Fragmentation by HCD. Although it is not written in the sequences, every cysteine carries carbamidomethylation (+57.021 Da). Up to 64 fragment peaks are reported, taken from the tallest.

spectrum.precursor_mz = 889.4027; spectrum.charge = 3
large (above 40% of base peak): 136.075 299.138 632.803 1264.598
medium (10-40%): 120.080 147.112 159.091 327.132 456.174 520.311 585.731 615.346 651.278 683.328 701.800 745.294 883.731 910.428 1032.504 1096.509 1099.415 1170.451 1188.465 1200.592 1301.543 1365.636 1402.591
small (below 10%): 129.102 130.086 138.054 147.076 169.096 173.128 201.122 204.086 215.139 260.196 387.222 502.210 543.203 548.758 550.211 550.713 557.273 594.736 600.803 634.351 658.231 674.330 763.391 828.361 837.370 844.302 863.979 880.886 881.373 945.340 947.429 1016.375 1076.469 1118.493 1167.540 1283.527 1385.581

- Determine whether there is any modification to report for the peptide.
  The answer is yes: oxidation on M17.

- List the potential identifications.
  YYESDADTATALTPAWM(+15.99)ENPYIK
Reliability: 0.99

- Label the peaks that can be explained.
  129.102 [y1-H2O+], 130.086 [y1-NH3+], 136.075 [imm(Y)], 147.112 [y1+], 159.091 [imm(W)], 169.096 [internal PA], 215.139 [internal LT], 260.196 [y2+], 299.138 [a2+], 327.132 [b2+], 387.222 [internal TALT], 456.174 [b3+], 502.210 [internal PAWM(+15.99)], 520.311 [y4+], 543.203 [b4+], 548.758 [y8++], 600.803 [y10-CH4SO++], 632.803 [y10++], 634.351 [y5+], 658.231 [b5+], 683.328 [y11++], 745.294 [internal PAWM(+15.99)EN], 763.391 [y6+], 844.302 [b7+], 883.731 [parent-NH3+++], 910.428 [y7+], 945.340 [b8+], 1016.375 [b9+], 1032.504 [y8-CH4SO+], 1096.509 [y8+], 1099.415 [b10-H2O+], 1167.540 [y9+], 1170.451 [b11-H2O+], 1188.465 [b11+], 1200.592 [y10-CH4SO+], 1264.598 [y10+], 1283.527 [b12-H2O+], 1301.543 [b12+], 1365.636 [y11+], 1402.591 [b13+]